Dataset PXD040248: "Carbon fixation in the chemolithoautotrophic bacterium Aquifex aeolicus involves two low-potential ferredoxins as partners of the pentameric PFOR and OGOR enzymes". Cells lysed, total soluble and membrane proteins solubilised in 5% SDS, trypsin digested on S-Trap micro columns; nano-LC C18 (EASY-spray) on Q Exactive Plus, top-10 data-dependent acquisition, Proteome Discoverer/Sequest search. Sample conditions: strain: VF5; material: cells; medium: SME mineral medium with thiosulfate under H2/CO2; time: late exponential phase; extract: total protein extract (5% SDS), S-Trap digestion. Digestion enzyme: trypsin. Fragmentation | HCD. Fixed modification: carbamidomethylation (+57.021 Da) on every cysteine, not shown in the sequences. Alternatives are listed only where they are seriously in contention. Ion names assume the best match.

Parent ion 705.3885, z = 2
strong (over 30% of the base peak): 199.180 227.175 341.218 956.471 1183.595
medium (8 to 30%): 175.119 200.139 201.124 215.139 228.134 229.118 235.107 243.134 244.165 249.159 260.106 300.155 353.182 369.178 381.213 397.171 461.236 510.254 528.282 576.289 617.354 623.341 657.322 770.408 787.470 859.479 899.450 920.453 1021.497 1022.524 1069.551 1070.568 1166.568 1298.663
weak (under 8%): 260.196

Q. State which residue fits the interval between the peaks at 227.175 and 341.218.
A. The peaks are 114.043 apart, matching asparagine (N) with residue mass 114.043.

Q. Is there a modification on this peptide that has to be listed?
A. None to report.

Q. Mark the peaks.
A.
- y3 +SFK, 381.21
- y4 +F, 528.28
- y5 +E, 657.32
- y6 +L, 770.41
- y7 +E, 899.45
- y8 +G, 956.47
- y9 +L, 1069.55
- y10 +N, 1183.60
- b2 +LI, 227.18
- b3 +N, 341.22
- y10-NH3, 1166.57
- b6-NH3, 623.34
- a2, 199.18
- int. IN-CO, 200.14
- int. EL-CO, 215.14
- int. IN, 228.13
- int. FS, 235.11
- int. EL, 243.13
- int. LGE, 300.16

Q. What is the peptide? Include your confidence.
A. LINLGELEFSFK - 0.99

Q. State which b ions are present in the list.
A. b2 and b3.

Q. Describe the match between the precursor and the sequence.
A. The theoretical value, m/z 705.3874, yields a relative error of +1.6 ppm.

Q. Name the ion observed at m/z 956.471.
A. The ion observed at m/z 956.471 is y8. It represents the last 8 residues (GELEFSFK), charge 1+.